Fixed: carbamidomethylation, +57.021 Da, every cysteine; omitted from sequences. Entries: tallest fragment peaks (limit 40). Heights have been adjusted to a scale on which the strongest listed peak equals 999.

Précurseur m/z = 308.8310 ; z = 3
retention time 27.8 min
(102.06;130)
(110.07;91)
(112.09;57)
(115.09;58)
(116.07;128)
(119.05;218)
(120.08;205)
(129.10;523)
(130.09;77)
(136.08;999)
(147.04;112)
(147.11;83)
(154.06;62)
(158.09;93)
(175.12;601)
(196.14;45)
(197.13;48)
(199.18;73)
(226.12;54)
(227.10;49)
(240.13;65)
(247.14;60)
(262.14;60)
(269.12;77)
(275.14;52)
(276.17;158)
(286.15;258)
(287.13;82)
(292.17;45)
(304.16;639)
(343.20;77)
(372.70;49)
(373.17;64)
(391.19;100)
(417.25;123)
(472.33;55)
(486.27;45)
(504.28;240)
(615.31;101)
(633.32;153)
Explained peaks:
| m/z | ion |
|---|---|
| 102.06 | Imm-E |
| 112.09 | Imm-R-NH3 |
| 136.08 | Imm-Y |
| 158.09 | y1-NH3 |
| 175.12 | y1 |
| 275.14 | b2-NH3 |
| 286.15 | y2-H2O |
| 292.17 | b2 |
| 304.16 | y2 |
| 372.70 | y6-NH3^2 |
| 417.25 | y3 |
| 486.27 | y4-H2O |
| 504.28 | y4 |
| 615.31 | y5-H2O |
| 633.32 | y5 |
Ranked matches:
#1 YKESLER: 0.99
Error: -0.1 ppm
Matched intensity: 58%
Cleavages seen: 5 of 6
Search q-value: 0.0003
Precursor neutral mass: 923.471 Da
Residues the ladder does not order: Y1-K2

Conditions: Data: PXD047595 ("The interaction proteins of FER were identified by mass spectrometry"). The sample material stems from Arabidopsis thaliana. Experimental condition: genotype: FER-GFP transgenic; treatment: FER-GFP pull-down. The digestion used trypsin. The fragmentation method was HCD, and the measurements were made on Q Exactive Plus.